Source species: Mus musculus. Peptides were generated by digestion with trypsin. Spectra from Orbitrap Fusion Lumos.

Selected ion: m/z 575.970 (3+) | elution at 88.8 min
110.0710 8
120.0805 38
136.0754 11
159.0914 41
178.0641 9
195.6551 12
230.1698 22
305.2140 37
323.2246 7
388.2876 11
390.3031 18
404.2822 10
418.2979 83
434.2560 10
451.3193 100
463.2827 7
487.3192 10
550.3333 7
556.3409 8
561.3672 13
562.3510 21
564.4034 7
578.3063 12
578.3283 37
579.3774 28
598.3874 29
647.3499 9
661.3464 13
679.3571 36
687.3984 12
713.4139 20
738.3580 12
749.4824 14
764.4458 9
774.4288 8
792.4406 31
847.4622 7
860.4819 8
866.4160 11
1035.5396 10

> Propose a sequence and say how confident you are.
[TMTpro]-IC[Carbamidomethyl]C[Carbamidomethyl]QFDFK[TMTpro] [99%]

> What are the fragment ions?
451.3193 [y1]; 598.3874 [y2]; 713.4139 [y3]; 860.4819 [y4]; 418.2979 [b1]; 578.3283 [b2]; 738.3580 [b3]; 866.4160 [b4]; 390.3031 [a1]; 550.3333 [a2]; 120.0805 [Imm-F]; 305.2140 [whole tag]
Another precursor seems to contribute: [TMTpro]-SADTLWGIQK[TMTpro] (3+), giving 463.2827 [b2]; 578.3063 [b3]; 579.3774 [y2]; 679.3571 [b4]; 749.4824 [y4]; 792.4406 [b5]; 1035.5396 [b7]